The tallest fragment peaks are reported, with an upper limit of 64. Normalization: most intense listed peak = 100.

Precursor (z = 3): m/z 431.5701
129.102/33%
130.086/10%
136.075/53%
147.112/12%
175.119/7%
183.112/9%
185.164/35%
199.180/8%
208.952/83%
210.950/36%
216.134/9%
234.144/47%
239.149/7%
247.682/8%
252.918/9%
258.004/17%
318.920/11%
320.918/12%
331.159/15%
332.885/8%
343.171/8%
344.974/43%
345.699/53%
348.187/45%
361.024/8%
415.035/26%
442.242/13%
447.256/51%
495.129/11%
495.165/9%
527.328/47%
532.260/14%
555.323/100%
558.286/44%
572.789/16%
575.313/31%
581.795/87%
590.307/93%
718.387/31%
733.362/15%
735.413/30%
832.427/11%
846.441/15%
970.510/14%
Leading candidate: IVRGEYQVNSK
How sure: 99%
PTMs: none | Chemical formula: C56H93N17O18 | Precursor mass error: +0.0 ppm | Explained intensity: 64% | Bonds covered: 7 of 10 | Observed mass: 1291.688 Da
Annotation: 129.102: y1-H2O, 130.086: y1-NH3, 136.075: imm. Y, 147.112: y1, 185.164: a2, 216.134: y2-H2O, 234.144: y2, 331.159: y3-NH3, 343.171: int. RGE, 348.187: y3, 442.242: int. VRGE, 447.256: y4, 527.328: a5, 532.260: y9-NH3++, 555.323: b5, 558.286: y5-NH3, 575.313: y5, 581.795: y10-NH3++, 590.307: y10++, 718.387: b6, 846.441: b7

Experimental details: The specimen is from Spironucleus salmonicida. Conditions of this sample: extract: native anti-HA co-immunoprecipitation eluate. Protein digestion was performed with trypsin. Mass spectrometer used: Orbitrap Fusion Lumos.